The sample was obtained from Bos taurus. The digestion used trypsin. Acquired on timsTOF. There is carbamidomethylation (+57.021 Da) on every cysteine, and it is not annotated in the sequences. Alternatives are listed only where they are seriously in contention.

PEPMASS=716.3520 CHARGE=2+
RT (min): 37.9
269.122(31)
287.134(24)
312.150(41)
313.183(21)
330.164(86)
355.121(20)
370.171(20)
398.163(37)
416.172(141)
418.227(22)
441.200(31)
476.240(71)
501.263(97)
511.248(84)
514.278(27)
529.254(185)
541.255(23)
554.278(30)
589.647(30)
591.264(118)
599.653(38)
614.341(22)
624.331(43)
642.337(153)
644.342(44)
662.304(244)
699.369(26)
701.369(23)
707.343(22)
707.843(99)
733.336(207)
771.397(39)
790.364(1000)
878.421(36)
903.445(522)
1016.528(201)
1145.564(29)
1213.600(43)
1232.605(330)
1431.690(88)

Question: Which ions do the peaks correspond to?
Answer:
  476.240 y4
  591.264 y5
  662.304 y6
  733.336 y7
  790.364 y8
  903.445 y9
  1016.528 y10
  1145.564 y11
  1232.605 y12
  287.134 b3
  416.172 b4
  529.254 b5
  642.337 b6
  699.369 b7
  269.122 b3-H2O
  398.163 b4-H2O
  511.248 b5-H2O
  624.331 b6-H2O
  501.263 a5
  614.341 a6
  707.343 precursor-H2O++
  707.843 precursor-NH3++
  1431.690 precursor
  312.150 int SEL-H2O
  313.183 int LGAA
  330.164 int SEL

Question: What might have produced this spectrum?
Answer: AQSELLGAADEATR (99%)

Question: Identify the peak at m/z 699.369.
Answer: For m/z 699.369, the assignment is b7: the first 7 residues (AQSELLG), charge 1+.